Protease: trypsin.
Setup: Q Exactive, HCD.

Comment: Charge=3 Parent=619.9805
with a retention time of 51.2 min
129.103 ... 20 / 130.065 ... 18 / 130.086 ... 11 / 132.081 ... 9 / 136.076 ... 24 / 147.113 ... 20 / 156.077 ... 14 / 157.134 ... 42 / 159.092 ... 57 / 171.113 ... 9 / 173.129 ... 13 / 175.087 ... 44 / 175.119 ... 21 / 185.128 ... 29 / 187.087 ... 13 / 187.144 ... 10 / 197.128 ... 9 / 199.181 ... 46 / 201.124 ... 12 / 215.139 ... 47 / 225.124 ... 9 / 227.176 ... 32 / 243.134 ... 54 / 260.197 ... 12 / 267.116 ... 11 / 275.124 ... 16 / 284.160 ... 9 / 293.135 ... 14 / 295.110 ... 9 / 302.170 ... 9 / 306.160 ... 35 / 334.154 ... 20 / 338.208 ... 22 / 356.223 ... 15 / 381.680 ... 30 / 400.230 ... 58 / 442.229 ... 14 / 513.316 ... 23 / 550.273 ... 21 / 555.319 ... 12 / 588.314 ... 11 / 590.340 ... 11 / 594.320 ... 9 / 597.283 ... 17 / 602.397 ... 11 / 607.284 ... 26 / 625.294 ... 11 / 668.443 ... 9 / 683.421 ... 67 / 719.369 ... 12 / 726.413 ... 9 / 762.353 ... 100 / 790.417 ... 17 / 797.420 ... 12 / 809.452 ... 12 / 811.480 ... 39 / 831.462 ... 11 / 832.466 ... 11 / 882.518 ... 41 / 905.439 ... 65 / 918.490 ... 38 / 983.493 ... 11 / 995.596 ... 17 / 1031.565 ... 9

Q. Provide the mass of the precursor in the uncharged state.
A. By the relation M = (m/z − 1.00728) × 3, M is 1856.920 Da.

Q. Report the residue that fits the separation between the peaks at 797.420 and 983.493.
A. Delta = 186.073; match: tryptophan (W) (residue mass 186.079).

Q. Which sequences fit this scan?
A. ALEGALGGQWIPDTGVHH
Confidence: firm, 99%

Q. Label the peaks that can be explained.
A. 156.077 [y1], 157.134 [a2], 159.092 [imm W], 185.128 [b2], 275.124 [y2-H2O], 293.135 [y2], 381.680 [y7^2], 442.229 [b5], 550.273 [y5], 555.319 [b6], 594.320 [b7-H2O], 607.284 [internal PDTGVH], 762.353 [y7], 797.420 [b9], 983.493 [b10]

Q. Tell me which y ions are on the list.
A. y1, y2, y5 and y7.

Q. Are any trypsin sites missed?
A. No missed sites.

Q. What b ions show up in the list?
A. b2, b5, b6, b9 and b10.